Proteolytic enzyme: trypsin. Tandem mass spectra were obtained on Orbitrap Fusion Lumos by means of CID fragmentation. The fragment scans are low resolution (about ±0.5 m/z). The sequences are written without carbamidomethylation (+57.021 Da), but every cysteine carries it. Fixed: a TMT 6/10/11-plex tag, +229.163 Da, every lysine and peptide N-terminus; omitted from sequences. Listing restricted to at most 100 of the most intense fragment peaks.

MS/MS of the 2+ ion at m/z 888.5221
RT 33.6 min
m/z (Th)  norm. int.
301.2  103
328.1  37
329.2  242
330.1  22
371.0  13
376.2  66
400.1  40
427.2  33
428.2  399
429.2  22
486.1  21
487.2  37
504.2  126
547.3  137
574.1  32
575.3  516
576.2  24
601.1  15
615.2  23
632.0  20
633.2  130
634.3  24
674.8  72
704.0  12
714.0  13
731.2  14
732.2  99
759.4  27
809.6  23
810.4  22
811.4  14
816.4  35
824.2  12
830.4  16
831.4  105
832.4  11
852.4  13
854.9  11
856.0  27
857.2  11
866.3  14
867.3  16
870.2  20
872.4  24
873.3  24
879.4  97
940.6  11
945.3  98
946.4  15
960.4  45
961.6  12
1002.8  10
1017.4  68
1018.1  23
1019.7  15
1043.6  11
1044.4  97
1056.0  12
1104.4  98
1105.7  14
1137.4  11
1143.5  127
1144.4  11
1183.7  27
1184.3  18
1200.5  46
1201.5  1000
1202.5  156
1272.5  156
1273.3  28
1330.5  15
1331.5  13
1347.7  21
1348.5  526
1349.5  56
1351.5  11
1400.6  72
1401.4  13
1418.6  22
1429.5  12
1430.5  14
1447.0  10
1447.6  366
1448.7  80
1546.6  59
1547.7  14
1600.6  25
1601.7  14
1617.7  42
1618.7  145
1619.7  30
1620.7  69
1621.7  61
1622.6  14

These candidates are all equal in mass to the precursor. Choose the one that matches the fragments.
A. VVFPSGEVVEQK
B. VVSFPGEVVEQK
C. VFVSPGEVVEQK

Which one? A, VVFPSGEVVEQK.

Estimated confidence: 0.99
Fragment ions: 301.2 is a1+; 329.2 is b1+; 376.2 is y1+; 400.1 is a2+; 428.2 is b2+; 429.2 is b2+ 13C; 486.1 is y2-H2O+; 487.2 is y2-NH3+; 504.2 is y2+; 547.3 is a3+; 575.3 is b3+; 576.2 is b3+ 13C; 615.2 is y3-H2O+; 633.2 is y3+; 634.3 is y3+ 13C; 674.8 is y10++; 732.2 is y4+; 759.4 is b5+; 816.4 is b6+; 831.4 is y5+; 832.4 is y5+ 13C; 879.4 is precursor-H2O++; 945.3 is b7+; 946.4 is b7+ 13C; 960.4 is y6+; 961.6 is y6+ 13C; 1017.4 is y7+; 1044.4 is b8+; 1104.4 is y8+; 1143.5 is b9+; 1144.4 is b9+ 13C; 1201.5 is y9+; 1202.5 is y9+ 13C; 1272.5 is b10+; 1273.3 is b10+ 13C; 1348.5 is y10+; 1349.5 is y10+ 13C; 1400.6 is b11+; 1401.4 is b11+ 13C; 1447.6 is y11+; 1448.7 is y11+ 13C